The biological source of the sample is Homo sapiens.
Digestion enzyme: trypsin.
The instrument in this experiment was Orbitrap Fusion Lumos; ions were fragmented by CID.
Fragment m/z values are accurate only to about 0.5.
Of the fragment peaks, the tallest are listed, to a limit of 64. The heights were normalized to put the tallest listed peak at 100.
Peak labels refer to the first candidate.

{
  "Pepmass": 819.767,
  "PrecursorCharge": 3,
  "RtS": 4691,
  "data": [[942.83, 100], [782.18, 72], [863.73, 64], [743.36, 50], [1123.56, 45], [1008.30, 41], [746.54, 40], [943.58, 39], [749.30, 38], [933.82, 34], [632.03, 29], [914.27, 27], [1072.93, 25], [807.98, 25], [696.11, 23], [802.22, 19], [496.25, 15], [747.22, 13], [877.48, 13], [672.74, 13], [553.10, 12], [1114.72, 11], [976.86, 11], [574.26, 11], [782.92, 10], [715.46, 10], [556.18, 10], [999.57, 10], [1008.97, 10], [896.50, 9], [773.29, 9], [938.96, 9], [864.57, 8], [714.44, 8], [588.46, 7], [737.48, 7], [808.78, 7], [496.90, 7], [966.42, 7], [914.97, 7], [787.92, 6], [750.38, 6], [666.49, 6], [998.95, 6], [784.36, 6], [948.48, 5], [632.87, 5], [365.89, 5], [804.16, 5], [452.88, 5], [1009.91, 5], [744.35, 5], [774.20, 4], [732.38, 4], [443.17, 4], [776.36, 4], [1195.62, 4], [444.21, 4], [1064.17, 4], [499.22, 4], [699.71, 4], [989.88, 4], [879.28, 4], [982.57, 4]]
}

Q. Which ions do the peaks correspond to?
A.
942.83 → y16++ or b18++
782.18 → y13++
863.73 → y14++
1123.56 → y19++
1008.30 → y17++
746.54 → y12++
749.30 → y19+++
632.03 → y10++
914.27 → y15++
1072.93 → y18++
696.11 → y11++
496.25 → y7++
877.48 → b8-H2O+
672.74 → y17+++
553.10 → y8++
574.26 → b5+ or y3+
714.44 → b7-H2O+
588.46 → y9++
966.42 → b9+
948.48 → b9-H2O+
365.89 → y4++
452.88 → y6++
732.38 → b7+
443.17 → b4+
1195.62 → b11+

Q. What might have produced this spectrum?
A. LVTEMGTYATQSALSSSRPTK(tmt)
Estimated probability: 99%
Could also be: none

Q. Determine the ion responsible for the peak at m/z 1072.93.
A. The peak at m/z 1072.93 is y18++: the last 18 residues (EMGTYATQSALSSSRPTK), charge 2+.

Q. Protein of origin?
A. Coatomer subunit beta (COPB1, P53618), residues 514 to 534.